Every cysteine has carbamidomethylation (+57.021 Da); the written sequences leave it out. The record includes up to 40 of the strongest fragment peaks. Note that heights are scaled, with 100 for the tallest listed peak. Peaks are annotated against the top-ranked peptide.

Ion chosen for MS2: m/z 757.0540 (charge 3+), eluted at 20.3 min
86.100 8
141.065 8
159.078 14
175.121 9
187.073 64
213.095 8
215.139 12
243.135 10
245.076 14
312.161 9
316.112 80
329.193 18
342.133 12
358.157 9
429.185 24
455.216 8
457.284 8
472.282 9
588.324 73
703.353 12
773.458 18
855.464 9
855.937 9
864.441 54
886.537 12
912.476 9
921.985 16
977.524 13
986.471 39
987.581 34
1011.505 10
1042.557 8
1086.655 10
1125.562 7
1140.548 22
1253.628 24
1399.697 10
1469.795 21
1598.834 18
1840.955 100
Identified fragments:
* 175.12 = y1
* 329.19 = y3
* 457.28 = y4
* 588.32 = y5
* 703.35 = y6
* 986.47 = y9
* 1469.80 = y13
* 1598.83 = y14
* 864.44 = y15^2
* 1840.96 = y16
* 977.52 = y17^2
* 187.07 = b2
* 316.11 = b3
* 312.16 = y3-NH3
* 1125.56 = y10-NH3
* 855.94 = y15-NH3^2
* 912.48 = y16-NH3^2
* 159.08 = a2
* 215.14 = int. TL
* 243.14 = int. EI
* 245.08 = int. DE
Plausible peptides:
1. ADEILEETLLRGPEDMKPGR, probability 0.99
Monoisotopic mass: 2268.1420 Da
Error: -0.8 ppm
Matched intensity: 70%
Bonds covered: 12 of 19
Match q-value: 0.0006
Protein: Filensin (BFSP1, Q06002)
Precursor neutral mass: 2268.140 Da
Stretches of unproven order: A1-D2, T8-R11, G12-E14, P18-G19

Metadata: Sample from Bos taurus. Digestion: trypsin. Mass spectrometer used: TripleTOF 5600.